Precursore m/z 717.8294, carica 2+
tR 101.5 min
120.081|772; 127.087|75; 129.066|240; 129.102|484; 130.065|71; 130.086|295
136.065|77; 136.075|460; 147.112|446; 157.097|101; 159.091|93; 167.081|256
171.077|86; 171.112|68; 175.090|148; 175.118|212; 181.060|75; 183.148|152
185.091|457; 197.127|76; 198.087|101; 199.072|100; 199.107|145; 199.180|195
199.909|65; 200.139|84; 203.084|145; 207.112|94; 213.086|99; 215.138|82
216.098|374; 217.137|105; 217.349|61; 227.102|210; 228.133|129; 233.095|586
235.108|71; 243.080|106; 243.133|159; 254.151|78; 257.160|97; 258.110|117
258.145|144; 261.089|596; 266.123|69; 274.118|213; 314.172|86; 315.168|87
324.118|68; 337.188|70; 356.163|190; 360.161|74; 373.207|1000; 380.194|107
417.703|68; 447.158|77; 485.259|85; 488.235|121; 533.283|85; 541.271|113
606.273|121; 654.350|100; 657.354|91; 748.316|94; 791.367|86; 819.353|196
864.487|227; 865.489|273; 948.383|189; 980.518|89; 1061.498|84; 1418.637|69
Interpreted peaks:
147.112 y1 +K
373.207 y3 +PE
488.235 y4 +D
748.316 y6 +ME
819.353 y7 +A
261.089 b2 +EM
129.102 y1-H2O
130.086 y1-NH3
258.145 y2-H2O
243.080 b2-H2O
356.163 b3-H2O
233.095 a2
314.172 int. LEA
ID: EMLLEAMEDPEK 99%
PTMs: none
Precursor error: +1.7 ppm
Matched intensity: 34%
Protein: Formate acetyltransferase (pflB, B4EV98)
Protein's organism: Proteus mirabilis
Measured neutral mass: 1433.644 Da
Residues whose order the peaks leave open: E1-M2, L3-E5, M7-E8, P10-E11

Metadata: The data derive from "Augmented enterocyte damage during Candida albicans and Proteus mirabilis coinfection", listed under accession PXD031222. The study's record names Candida albicans and Proteus mirabilis HI4320. Recorded for this sample: strain: HI4320; medium: KBM cell culture medium; treatment: none (unconditioned medium); time: 5 h. Enzyme: trypsin. Instrument used: Q Exactive HF.